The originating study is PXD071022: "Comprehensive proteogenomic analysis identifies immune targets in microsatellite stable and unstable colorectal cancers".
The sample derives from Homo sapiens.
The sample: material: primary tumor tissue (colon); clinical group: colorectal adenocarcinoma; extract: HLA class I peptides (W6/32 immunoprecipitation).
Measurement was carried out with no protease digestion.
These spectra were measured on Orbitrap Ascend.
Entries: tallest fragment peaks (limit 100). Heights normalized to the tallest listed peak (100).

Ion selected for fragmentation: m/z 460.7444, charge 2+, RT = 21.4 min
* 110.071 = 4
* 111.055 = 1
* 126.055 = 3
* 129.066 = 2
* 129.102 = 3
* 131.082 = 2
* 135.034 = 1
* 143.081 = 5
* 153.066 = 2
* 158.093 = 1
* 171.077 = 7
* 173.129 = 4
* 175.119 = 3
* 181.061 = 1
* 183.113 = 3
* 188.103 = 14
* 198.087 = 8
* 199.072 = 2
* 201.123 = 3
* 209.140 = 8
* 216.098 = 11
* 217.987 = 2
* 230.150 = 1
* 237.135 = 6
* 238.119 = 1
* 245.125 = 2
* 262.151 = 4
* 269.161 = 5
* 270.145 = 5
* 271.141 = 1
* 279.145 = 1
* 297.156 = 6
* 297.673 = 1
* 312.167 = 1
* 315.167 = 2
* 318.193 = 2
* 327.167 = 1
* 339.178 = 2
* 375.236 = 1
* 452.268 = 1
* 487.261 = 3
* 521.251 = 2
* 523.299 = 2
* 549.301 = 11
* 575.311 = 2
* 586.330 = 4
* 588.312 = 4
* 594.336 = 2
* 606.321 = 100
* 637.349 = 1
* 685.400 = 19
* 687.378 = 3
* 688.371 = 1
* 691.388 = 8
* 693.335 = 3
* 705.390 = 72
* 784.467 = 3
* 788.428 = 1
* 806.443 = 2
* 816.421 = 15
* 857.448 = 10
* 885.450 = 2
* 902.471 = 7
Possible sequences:
  NTVGSSISR (99%)
Modifications: none
Elemental formula: C36H65N13O15
Calculated mass: 919.4723 Da
Mass error: +2.1 ppm
Cleavages seen: 7 of 8
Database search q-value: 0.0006
Precursor neutral mass: 919.474 Da
Residues the ladder does not order: none
Peak assignments: 175.12 is y1, 262.15 is y2, 375.24 is y3, 549.30 is y5, 606.32 is y6, 705.39 is y7, 806.44 is y8, 216.10 is b2, 315.17 is b3, 158.09 is y1-NH3, 245.13 is y2-NH3, 588.31 is y6-H2O, 687.38 is y7-H2O, 788.43 is y8-H2O, 198.09 is b2-H2O, 199.07 is b2-NH3, 297.16 is b3-H2O, 188.10 is a2, 173.13 is internal TV-CO, 183.11 is internal TV-H2O, 201.12 is internal TV